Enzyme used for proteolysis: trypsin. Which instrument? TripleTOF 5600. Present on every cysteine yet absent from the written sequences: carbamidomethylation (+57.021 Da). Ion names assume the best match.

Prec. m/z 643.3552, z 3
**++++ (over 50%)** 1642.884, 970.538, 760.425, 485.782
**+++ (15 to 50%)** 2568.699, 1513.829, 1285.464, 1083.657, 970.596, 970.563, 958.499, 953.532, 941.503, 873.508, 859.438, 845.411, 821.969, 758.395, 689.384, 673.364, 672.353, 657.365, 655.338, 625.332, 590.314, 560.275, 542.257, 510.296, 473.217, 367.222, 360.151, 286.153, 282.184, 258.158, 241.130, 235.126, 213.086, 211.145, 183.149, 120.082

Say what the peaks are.
120.082 is imm(F) | 183.149 is internal LP-CO | 211.145 is internal LP | 213.086 is internal PD | 258.158 is a(2) | 282.184 is internal PIA | 286.153 is b(2) | 485.782 is y(9) 2+ | 510.296 is internal PIAVE | 560.275 is internal PDFLS | 590.314 is y(5) | 672.353 is y(6)-NH3 | 689.384 is y(6) | 758.395 is b(6) | 760.425 is y(7) | 821.969 is y(15) 2+ | 845.411 is b(7) | 873.508 is y(8) | 953.532 is y(9)-NH3 | 958.499 is b(8) | 970.563 is y(9) | 1083.657 is y(10) | 1642.884 is y(15)

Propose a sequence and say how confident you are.
WVPDFLSLPIAVENSLK - 99%

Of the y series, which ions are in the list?
y5, y6, y7, y8, y9, y10 and y15.

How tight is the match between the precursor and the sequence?
Using the theoretical m/z of 643.3558, one obtains an error of -0.9 ppm.

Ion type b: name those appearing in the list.
b2, b6, b7 and b8.